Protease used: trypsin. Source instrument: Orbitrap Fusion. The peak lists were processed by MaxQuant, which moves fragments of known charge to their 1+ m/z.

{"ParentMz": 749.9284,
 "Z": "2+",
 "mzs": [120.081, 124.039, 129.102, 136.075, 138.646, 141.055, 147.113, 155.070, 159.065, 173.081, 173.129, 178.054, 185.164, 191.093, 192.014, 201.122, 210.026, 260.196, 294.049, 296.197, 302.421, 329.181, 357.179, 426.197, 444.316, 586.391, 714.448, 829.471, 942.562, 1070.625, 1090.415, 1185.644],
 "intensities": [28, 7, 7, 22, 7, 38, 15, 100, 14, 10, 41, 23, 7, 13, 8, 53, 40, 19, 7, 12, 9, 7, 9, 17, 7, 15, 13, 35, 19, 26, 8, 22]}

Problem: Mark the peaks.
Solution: 201.12 b2, 173.13 a2, 829.47 y8, 1070.63 y11, 1185.64 y12, 942.56 y9, 260.20 y2, 586.39 y6, 147.11 y1, 714.45 y7, 296.20 b3-H2O, 444.32 y4, 129.10 y1-H2O

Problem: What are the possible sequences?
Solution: LSLDGALDQAAALLK (very high)

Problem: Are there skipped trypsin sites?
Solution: None present.